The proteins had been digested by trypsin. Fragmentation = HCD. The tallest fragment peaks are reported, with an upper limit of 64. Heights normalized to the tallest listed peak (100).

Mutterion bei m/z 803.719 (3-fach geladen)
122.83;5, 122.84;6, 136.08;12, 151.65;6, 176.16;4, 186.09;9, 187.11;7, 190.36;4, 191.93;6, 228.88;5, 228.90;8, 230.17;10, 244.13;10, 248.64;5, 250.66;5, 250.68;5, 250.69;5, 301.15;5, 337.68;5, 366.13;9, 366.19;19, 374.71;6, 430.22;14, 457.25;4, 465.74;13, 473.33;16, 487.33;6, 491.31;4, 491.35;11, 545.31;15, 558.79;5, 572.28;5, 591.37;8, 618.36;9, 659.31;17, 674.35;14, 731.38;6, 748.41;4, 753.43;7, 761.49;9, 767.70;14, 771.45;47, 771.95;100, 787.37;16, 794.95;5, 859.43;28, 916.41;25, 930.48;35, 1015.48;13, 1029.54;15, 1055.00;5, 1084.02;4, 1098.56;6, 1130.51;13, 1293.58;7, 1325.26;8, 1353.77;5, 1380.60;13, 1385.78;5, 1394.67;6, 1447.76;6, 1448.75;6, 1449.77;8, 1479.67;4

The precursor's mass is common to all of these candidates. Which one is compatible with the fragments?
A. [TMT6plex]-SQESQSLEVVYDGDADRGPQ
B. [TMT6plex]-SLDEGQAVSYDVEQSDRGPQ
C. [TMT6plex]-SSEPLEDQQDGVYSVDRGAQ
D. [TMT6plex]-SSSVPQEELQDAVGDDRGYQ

Option: B; peptide: [TMT6plex]-SLDEGQAVSYDVEQSDRGPQ. Matches among the b and y ions: 5 for A, 20 for B, 0 for C and 0 for D.

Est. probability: 0.99
Labelled peaks: 136.08 immonium Y, 230.17 whole tag, 244.13 y2, 301.15 y3, 366.13 internal SYD, 457.25 y4, 545.31 b3, 572.28 y5, 659.31 y6, 674.35 b4, 731.38 b5, 787.37 y7, 859.43 b6, 916.41 y8, 930.48 b7, 1015.48 y9, 1029.54 b8, 1055.00 b17 2+, 1098.56 b9-H2O, 1130.51 y10, 1293.58 y11, 1380.60 y12, 1394.67 b11, 1479.67 y13